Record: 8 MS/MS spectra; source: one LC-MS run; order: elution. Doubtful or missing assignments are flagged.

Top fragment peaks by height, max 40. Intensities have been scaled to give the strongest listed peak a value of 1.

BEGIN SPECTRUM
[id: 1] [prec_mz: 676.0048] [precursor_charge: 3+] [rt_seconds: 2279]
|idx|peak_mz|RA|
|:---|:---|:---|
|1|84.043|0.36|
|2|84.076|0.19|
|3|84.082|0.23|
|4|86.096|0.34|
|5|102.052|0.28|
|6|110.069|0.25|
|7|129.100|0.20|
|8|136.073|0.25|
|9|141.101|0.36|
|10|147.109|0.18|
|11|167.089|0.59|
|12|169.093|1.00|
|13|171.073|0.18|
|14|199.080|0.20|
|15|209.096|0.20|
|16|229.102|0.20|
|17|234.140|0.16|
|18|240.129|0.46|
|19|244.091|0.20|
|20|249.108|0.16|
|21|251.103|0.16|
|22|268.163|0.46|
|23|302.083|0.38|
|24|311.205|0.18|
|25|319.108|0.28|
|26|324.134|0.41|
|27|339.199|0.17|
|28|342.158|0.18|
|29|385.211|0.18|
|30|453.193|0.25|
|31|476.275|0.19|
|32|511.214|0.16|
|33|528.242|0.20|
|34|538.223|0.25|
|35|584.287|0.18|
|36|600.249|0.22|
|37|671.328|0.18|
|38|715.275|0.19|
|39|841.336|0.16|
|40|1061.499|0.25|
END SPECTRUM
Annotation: y(1) (147.11), y(2) (234.14), b(2) (169.09), b(3) (240.13), b(4) (339.20), y(1)-H2O (129.10), a(2) (141.10), a(4) (311.21), internal PAV (268.16), E-H2O immonium (84.04), K-NH3 immonium (84.08), L/I immonium (86.10), E immonium (102.05), H immonium (110.07)
Interpretation: APAVLGNNEVDEH(cam)FELSK
Confidence in the match: 0.25
Could also be: none

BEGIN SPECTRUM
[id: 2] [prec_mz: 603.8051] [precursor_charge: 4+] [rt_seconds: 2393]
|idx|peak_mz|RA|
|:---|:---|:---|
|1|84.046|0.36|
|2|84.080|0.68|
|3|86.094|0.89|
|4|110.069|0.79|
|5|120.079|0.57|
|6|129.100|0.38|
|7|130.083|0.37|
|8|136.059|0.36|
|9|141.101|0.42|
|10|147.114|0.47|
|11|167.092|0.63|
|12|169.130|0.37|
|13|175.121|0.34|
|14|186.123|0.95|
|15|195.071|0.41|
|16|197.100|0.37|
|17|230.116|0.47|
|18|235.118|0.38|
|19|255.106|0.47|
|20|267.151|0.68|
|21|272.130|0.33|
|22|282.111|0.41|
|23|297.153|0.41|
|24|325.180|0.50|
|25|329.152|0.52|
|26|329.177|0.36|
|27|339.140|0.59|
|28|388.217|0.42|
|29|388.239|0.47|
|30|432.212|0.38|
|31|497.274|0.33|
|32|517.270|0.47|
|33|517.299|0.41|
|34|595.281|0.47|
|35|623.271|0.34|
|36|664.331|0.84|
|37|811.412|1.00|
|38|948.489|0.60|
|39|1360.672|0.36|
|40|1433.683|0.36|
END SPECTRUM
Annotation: y(1) (175.12), y(3) (388.24), y(4) (517.27), y(5) (664.33), y(6) (811.41), y(7) (948.49), y(2)-NH3 (272.13), internal FHF (432.21), E-H2O immonium (84.05), L/I immonium (86.09), H immonium (110.07), F immonium (120.08)
Interpretation: (cam)-NVGDRPVQIGSHFHFFEVNR
Confidence in the match: 0.25
Could also be: NVGDRPVQIGSH(cam)FHFFEVNR (0.10)
Positional isomers that this scan does not fully resolve.

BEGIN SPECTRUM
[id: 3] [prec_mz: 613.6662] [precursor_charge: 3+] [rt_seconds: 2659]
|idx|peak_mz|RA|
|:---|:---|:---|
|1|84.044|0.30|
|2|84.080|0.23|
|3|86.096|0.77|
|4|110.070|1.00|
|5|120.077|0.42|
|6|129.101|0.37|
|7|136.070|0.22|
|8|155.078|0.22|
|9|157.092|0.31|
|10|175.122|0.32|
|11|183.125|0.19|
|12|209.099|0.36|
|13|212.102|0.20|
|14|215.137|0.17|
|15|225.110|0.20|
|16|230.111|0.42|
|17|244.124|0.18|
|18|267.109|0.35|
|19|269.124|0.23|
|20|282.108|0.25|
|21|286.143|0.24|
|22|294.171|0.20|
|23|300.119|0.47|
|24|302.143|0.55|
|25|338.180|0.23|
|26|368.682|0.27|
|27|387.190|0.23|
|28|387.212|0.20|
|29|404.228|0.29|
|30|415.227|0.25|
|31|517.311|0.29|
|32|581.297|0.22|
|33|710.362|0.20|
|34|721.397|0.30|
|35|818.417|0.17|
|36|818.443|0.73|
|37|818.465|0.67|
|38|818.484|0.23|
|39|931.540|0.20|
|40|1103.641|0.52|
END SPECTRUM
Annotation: y(1) (175.12), y(3) (404.23), y(4) (517.31), y(6) (721.40), y(7) (818.44), y(8) (931.54), y(10) (1103.64), b(3) (300.12), b(7)(2+) (368.68), y(2)-NH3 (286.14), y(3)-NH3 (387.19), b(3)-H2O (282.11), b(6)-H2O (581.30), a(2) (157.09), internal PG (155.08), internal TQ-H2O (212.10), internal TL (215.14), internal TQ (230.11), internal SLH (338.18), internal DVSL (415.23), Q-NH3 immonium (84.04), L/I immonium (86.10), H immonium (110.07)
Interpretation: PSDVSLHATLPGFITQR
Confidence in the match: 0.99
Could also be: none

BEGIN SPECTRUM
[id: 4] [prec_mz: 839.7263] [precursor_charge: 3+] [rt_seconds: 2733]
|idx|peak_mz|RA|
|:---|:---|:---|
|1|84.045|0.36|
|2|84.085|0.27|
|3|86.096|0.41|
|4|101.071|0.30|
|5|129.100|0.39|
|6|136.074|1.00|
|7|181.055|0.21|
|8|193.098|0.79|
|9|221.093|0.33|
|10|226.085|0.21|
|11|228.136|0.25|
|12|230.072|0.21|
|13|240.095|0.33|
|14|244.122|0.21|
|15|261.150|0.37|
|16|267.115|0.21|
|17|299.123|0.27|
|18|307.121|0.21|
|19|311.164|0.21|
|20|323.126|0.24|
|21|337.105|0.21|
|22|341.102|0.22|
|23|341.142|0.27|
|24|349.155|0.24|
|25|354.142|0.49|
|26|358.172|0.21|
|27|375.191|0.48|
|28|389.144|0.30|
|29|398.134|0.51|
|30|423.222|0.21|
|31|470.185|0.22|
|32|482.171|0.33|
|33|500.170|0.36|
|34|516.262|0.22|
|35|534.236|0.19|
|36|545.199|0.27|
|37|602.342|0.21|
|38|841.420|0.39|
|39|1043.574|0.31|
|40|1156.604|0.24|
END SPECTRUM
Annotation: y(2) (261.15), y(3) (375.19), y(5) (602.34), y(11) (1156.60), y(1)-H2O (129.10), y(2)-NH3 (244.12), y(3)-NH3 (358.17), y(7)-NH3 (841.42), b(3)-H2O (341.10), b(4)-H2O (398.13), b(5)-H2O (545.20), internal IGG (228.14), internal GYQ (349.16), E-H2O immonium (84.05), L/I immonium (86.10), Q immonium (101.07), Y immonium (136.07)
Interpretation: EDNGFYMGVGYQIGGAQQNINNK
Confidence in the match: 0.60
Could also be: none

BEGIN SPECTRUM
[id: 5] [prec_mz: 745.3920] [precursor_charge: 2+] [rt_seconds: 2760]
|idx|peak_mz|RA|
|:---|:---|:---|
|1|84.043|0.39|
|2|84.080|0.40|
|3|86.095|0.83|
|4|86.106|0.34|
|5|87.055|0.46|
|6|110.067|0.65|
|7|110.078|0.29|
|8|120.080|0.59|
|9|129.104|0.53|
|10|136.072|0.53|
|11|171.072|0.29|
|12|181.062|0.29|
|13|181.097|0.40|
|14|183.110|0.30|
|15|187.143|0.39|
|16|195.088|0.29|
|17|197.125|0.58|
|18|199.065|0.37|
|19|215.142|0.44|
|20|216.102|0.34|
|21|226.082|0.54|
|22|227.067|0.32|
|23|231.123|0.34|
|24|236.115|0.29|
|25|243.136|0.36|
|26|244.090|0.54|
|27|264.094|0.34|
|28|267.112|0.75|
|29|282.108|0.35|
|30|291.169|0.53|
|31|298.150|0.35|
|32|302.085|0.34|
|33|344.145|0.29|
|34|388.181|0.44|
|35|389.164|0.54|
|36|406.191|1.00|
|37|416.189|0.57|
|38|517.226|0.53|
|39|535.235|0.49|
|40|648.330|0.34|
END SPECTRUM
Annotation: y(3) (291.17), y(4) (406.19), y(5) (535.24), y(6) (648.33), b(4) (416.19), y(1)-H2O (129.10), y(4)-H2O (388.18), y(4)-NH3 (389.16), y(5)-H2O (517.23), E-H2O immonium (84.04), K-NH3 immonium (84.08), L/I immonium (86.10), N immonium (87.06)
Interpretation: ATNEVLTILEN(deam)GSK
Confidence in the match: 0.80
Could also be: none

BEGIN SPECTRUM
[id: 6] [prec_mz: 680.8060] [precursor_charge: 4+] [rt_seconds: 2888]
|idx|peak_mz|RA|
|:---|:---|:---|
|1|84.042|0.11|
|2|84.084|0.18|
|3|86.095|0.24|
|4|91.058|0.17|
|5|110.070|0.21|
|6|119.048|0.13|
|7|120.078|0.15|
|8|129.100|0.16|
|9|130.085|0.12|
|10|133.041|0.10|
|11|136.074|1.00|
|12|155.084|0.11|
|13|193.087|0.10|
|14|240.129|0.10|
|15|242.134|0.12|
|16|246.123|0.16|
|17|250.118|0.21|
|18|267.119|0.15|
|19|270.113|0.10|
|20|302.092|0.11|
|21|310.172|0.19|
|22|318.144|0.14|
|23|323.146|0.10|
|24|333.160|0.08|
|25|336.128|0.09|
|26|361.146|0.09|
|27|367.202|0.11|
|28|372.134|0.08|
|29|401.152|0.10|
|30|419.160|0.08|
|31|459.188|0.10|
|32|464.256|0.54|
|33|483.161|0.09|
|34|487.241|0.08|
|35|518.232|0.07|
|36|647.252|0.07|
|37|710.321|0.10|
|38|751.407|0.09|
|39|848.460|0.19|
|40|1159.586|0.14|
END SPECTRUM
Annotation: y(3) (367.20), y(4) (464.26), y(7) (751.41), y(8) (848.46), b(3) (336.13), b(4) (483.16), b(4)-CH4SO (419.16), internal PG (155.08), internal PGY (318.14), K-NH3 immonium (84.08), L/I immonium (86.10)
Interpretation: DGYM(ox)QN(deam)GYYGSLQNYTPSSLPGYK
Confidence in the match: 0.60
Could also be: DGYM(ox)QNGYYGSLQNYTPSSLPGYK selected as M+1 (0.15); DGYM(ox)QNGYYGSLQN(deam)YTPSSLPGYK (0.10)
Deamidation and a 13C precursor both add about 1 Da.

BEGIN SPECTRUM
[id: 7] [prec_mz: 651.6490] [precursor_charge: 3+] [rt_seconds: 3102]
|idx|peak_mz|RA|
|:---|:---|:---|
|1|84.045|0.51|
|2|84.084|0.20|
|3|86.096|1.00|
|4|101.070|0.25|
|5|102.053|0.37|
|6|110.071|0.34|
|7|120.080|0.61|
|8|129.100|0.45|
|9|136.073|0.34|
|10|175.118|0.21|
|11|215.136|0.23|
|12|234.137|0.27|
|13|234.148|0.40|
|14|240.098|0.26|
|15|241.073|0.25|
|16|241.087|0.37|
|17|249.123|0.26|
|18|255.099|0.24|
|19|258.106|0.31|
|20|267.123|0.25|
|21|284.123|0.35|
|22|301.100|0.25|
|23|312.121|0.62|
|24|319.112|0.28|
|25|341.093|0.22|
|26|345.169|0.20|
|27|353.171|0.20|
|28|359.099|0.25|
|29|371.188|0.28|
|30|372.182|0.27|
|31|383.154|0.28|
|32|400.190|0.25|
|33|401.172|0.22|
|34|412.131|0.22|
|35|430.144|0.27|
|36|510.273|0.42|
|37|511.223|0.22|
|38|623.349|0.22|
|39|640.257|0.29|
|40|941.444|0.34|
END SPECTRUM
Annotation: y(2) (234.15), y(5) (623.35), y(8) (941.44), b(4) (401.17), b(2)-H2O (241.09), b(3)-H2O (312.12), b(5)-H2O (511.22), b(6)-H2O (640.26), internal C(cam)SA-H2O (301.10), internal C(cam)SA (319.11), internal EAAQ (400.19), E-H2O immonium (84.05), K-NH3 immonium (84.08), L/I immonium (86.10), Q immonium (101.07), F immonium (120.08)
Interpretation: EEAAQELLQC(cam)SAIFESK
Confidence in the match: 0.90
Could also be: none

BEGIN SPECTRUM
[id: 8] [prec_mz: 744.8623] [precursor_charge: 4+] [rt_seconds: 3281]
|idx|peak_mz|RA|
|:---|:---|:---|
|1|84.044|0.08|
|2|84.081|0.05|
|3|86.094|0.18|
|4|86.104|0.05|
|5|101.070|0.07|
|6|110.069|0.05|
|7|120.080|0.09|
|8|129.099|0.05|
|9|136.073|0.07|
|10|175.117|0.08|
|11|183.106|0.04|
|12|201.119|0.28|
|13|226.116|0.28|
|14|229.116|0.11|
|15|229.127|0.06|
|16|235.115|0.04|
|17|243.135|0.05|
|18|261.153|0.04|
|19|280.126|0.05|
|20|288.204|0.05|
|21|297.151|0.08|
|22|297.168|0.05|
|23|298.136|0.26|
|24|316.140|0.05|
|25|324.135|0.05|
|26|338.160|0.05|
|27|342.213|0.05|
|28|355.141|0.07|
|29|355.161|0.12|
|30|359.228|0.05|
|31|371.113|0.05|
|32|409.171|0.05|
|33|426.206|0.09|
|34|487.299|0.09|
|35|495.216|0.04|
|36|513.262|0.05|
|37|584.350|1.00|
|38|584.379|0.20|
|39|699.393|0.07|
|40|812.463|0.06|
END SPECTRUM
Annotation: y(1) (175.12), y(2) (288.20), y(3) (359.23), y(4) (487.30), y(5) (584.35), y(6) (699.39), y(7) (812.46), b(2) (229.12), b(3) (316.14), y(3)-NH3 (342.21), b(3)-H2O (298.14), a(2) (201.12), internal PQ (226.12), internal PQA (297.15), internal PQE (355.16), E-H2O immonium (84.04), L/I immonium (86.09), Q immonium (101.07), Y immonium (136.07)
Interpretation: DLSLPQEASN(deam)YLASSQSGSNNIDPQALR
Confidence in the match: 0.25
Could also be: DLSLPQEASNYLASSQSGSNN(deam)IDPQALR (0.20); DLSLPQEASNYLASSQSGSN(deam)NIDPQALR (0.20); DLSLPQEASNYLASSQSGSNNIDPQALR selected as M+1 (0.05)
Deamidation and a 13C precursor both add about 1 Da.

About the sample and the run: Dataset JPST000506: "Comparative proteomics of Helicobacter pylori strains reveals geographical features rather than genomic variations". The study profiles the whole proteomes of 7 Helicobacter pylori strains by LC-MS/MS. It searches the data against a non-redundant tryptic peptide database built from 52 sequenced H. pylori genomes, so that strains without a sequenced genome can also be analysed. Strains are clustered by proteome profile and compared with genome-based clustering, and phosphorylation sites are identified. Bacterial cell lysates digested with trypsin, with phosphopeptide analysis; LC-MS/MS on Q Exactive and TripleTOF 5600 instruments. Sample conditions: organism: Helicobacter pylori. Digested with trypsin.